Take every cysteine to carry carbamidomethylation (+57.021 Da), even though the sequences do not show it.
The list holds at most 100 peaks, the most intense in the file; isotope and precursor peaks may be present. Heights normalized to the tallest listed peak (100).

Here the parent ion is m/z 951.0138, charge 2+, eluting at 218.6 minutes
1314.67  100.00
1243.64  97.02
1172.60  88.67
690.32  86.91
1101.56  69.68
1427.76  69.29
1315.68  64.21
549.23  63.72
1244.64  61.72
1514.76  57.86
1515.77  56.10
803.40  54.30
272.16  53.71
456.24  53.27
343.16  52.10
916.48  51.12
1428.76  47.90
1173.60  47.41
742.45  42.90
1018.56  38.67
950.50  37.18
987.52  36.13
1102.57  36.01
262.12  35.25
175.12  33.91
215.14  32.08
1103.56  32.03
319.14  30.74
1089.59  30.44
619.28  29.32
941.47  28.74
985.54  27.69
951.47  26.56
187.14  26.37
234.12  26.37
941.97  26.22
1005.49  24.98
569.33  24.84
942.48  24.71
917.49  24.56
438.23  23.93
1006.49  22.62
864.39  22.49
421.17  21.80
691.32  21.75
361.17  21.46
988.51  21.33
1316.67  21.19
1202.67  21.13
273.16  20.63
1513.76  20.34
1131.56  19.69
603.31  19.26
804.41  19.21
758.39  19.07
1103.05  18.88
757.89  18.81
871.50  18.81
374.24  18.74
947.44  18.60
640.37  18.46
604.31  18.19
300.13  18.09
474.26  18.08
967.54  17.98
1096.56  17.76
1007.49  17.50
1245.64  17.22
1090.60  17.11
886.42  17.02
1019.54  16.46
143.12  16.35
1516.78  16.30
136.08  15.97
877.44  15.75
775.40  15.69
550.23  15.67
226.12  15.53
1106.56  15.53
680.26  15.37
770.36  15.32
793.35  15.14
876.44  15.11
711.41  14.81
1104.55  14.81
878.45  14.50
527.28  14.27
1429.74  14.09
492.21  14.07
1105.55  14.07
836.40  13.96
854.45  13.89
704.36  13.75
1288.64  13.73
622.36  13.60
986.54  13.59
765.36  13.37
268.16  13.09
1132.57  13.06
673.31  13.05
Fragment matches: 175.12 y1+ | 187.14 internal TI-CO | 215.14 internal TI | 300.13 internal ANN | 343.16 b4-H2O+ | 361.17 b4+ | 456.24 b5-H2O+ | 474.26 b5+ | 569.33 b6-H2O+ | 619.28 y5+ | 640.37 b7-H2O+ | 690.32 y6+ | 691.32 y6+ M+1 | 711.41 b8-H2O+ | 803.40 y7+ | 804.41 y7+ M+1 | 916.48 y8+ | 917.49 y8+ M+1 | 987.52 y9+ | 1101.56 y10+ | 1102.57 y10+ M+1 | 1172.60 y11+ | 1173.60 y11+ M+1 | 1243.64 y12+ | 1244.64 y12+ M+1 | 1245.64 y12+ M+2 | 1314.67 y13+ | 1315.68 y13+ M+1 | 1316.67 y13+ M+2 | 1427.76 y14+ | 1428.76 y14+ M+1
Possible peptides:
1. STATILAAANALIANNSER, 0.90
Modifications: none
Calculated mass: 1900.0014 Da
Precursor mass error: +6.1 ppm
Intensity explained: 47%
Measured neutral mass: 1900.013 Da

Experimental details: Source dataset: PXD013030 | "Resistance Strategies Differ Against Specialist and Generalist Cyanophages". The sample: organism: Synechococcus; treatment: cyanophage infection. Cleaved with trypsin. Data were collected with HCD fragmentation on Q Exactive.